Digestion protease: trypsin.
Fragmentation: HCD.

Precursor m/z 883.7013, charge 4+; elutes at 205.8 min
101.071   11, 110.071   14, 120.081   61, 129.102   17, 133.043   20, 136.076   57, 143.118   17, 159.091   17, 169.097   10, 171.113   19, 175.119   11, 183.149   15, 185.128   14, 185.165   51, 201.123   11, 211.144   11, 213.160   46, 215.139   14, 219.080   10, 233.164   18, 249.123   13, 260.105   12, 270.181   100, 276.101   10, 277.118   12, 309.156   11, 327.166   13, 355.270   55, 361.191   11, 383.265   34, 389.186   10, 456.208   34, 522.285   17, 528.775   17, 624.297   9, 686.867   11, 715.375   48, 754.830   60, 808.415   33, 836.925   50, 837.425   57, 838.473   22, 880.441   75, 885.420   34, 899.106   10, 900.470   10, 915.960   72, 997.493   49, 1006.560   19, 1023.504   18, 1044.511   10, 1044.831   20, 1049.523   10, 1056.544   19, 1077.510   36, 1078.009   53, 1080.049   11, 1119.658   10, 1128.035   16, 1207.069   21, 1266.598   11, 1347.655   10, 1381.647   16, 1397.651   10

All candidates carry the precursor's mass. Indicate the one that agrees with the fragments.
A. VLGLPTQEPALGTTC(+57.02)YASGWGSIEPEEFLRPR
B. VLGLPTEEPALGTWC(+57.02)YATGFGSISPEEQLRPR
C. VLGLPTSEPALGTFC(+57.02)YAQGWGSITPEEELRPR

It's A: VLGLPTQEPALGTTC(+57.02)YASGWGSIEPEEFLRPR. Count of matched b and y ions: 18 for A, 5 for B and 4 for C.

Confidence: secure, 99%
Explained peaks: 270.181 [b3], 880.441 [y15^2], 915.960 [y16^2], 120.081 [F immonium], 136.076 [Y immonium], 837.425 [y14^2 13C], 355.270 [a4], 1078.009 [y18^2 13C], 185.165 [a2], 836.925 [y14^2], 997.493 [y17^2], 715.375 [y12^2], 213.160 [b2], 1077.510 [y18^2], 383.265 [b4], 456.208 [int(PTQE)], 808.415 [y13^2], 838.473 [b8], 1207.069 [y21^2], 133.043 [C(cam) immonium], 1006.560 [b10], 171.113 [int(LG)], 143.118 [int(LG-CO)], 159.091 [W immonium], 522.285 [y8^2], 1128.035 [y19^2], 183.149 [int(LP-CO)], 185.128 [int(AL)], 327.166 [int(PTQ)], 249.123 [int(EF-CO)], 277.118 [int(EF)], 101.071 [Q immonium], 211.144 [int(LP)], 309.156 [int(PTQ-H2O)], 686.867 [y11^2], 175.119 [y1], 201.123 [int(SI)], 1347.655 [y24^2], 169.097 [int(PA)], 624.297 [int(PTQEPA)]